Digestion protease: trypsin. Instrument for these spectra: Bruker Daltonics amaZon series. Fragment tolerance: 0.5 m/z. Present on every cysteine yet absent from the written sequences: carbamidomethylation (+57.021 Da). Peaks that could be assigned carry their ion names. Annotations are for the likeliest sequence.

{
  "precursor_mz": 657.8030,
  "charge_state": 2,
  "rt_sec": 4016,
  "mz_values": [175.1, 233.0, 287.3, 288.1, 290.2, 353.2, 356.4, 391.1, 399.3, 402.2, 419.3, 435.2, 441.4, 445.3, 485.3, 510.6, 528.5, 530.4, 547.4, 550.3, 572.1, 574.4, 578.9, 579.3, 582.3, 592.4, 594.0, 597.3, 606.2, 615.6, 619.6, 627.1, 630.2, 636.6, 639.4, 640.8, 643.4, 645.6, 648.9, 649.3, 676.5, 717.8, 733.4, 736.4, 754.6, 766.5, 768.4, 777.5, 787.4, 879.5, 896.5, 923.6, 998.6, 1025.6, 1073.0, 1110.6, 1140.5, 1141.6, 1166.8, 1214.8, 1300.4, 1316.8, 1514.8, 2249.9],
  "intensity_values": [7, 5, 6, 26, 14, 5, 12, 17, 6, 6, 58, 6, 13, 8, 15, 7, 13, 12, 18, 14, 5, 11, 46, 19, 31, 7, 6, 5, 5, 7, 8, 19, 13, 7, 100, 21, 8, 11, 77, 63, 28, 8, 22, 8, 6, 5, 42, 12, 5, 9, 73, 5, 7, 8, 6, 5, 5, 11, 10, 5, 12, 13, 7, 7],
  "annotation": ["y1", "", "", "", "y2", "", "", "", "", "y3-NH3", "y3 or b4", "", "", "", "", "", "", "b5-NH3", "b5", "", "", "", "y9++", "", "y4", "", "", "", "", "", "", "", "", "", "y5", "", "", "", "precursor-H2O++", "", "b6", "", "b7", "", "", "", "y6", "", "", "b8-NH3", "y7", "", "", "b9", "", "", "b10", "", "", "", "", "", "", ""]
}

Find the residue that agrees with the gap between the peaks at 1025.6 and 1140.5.
Taking the difference yields 114.9, in agreement with aspartate (D), residue mass 115.0.

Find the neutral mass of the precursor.
A neutral mass of 1313.591 Da follows from (m/z − 1.00728) × 2.

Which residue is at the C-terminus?
R, that is, arginine.

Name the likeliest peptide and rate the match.
GTFIQEGYEDR (near certain, 99%)